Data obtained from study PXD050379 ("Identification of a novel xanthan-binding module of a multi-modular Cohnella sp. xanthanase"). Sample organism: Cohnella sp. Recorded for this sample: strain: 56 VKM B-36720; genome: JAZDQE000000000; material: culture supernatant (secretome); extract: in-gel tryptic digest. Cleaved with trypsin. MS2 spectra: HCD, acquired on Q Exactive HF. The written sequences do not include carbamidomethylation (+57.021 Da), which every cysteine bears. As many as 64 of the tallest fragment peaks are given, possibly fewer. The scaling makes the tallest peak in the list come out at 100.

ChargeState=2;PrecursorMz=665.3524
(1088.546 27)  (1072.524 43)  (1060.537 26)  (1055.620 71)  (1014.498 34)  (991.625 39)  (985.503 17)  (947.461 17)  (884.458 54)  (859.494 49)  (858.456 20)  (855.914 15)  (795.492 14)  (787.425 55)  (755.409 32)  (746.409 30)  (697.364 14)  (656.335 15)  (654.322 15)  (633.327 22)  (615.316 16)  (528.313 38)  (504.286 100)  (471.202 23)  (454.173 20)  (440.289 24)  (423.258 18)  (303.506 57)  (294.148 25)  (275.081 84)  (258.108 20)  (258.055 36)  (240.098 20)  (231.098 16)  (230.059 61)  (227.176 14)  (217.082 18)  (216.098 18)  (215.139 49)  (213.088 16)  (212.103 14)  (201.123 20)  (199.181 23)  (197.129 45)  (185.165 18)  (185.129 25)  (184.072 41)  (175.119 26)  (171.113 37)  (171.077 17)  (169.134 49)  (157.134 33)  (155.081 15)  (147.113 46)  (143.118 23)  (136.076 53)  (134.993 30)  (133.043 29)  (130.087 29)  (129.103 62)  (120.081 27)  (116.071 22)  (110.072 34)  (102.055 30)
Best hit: CNPVLLEPIM[Oxidation]K
ID confidence: very high
Next best: none
Modifications: oxidation on M10; Elemental formula: C58H100N14O17S2; Cleavages seen: 7 of 10; Neutral mass: 1328.690 Da
Marked peaks: imm. E (102.055); y1-H2O (129.103); y1-NH3 (130.087); a1 (133.043); y1 (147.113); b2-NH3 (258.055); b2 (275.081); y2 (294.148); y4-CH4SO (440.289); b4-NH3 (454.173); b4 (471.202); y4 (504.286); y9++ (528.313); y5-H2O (615.316); y5 (633.327); b6 (697.364); y6 (746.409); y7-CH4SO (795.492); y7 (859.494); y9-CH4SO (991.625); y9 (1055.620)